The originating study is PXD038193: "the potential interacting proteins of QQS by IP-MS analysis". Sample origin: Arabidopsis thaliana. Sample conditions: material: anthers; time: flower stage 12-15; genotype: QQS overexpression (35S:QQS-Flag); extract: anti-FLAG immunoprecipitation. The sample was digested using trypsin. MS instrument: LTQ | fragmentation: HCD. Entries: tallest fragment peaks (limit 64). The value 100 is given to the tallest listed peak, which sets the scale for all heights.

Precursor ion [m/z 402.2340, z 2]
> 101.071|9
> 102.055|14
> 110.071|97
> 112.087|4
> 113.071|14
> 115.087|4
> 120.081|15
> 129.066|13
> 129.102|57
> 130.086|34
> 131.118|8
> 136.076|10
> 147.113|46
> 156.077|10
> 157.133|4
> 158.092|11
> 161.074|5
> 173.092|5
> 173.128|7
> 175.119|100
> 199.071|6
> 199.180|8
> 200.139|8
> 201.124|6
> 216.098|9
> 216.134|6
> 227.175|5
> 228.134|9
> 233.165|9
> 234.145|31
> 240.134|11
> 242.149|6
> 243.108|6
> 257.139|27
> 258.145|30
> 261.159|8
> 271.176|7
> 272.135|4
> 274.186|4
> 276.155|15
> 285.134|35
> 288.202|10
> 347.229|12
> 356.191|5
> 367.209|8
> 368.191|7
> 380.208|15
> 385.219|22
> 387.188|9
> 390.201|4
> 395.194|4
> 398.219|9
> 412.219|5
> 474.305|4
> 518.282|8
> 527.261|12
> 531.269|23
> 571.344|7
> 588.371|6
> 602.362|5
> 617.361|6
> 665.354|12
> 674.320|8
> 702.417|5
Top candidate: TNQLISK [confident]
Modified residues: none
Mass error: -1.8 ppm
Neutral mass: 802.453 Da
Assigned peaks: y(1) +K 147.113; y(2) +S 234.145; y(3) +I 347.229; y(5) +QL 588.371; y(6) +N 702.417; b(2) +TN 216.098; y(1)-H2O 129.102; y(1)-NH3 130.086; y(2)-H2O 216.134; y(5)-NH3 571.344; b(2)-NH3 199.071; immonium Q 101.071